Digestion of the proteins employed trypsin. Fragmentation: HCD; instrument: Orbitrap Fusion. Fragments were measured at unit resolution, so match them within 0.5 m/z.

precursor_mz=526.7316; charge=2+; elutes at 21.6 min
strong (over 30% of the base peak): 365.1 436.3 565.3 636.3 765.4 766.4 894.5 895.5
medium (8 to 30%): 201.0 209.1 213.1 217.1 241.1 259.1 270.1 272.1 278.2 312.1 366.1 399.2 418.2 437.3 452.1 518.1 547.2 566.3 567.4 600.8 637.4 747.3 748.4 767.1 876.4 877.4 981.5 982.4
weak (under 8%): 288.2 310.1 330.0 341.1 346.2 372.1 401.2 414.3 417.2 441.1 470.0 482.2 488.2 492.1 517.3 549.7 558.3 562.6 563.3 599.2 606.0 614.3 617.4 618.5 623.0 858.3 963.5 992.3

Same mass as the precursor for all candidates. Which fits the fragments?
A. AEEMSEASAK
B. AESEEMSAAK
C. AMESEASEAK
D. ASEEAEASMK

ASEEAEASMK (D). Matches among the b and y ions: 4 for A, 6 for B, 1 for C and 12 for D.

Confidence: 0.99
Fragment ions: y6 = 636.3 | y7 = 765.4 | y8 = 894.5 | y4 = 436.3 | y5 = 565.3 | y8 isotope = 895.5 | y7 isotope = 766.4 | y3 = 365.1 | y6 isotope = 637.4 | b3-H2O = 270.1 | y9 = 981.5 | y8-H2O = 876.4 | y2 = 278.2 | prec-H2O++ = 518.1 | y5 isotope = 566.3 | y9 isotope = 982.4 | y4-H2O = 418.2 | y4 isotope = 437.3 | b4-H2O = 399.2 | y3 isotope = 366.1 | b4 = 417.2 | b6-H2O = 599.2 | y9-H2O = 963.5 | b5 = 488.2 | b3 = 288.2 | b6 = 617.4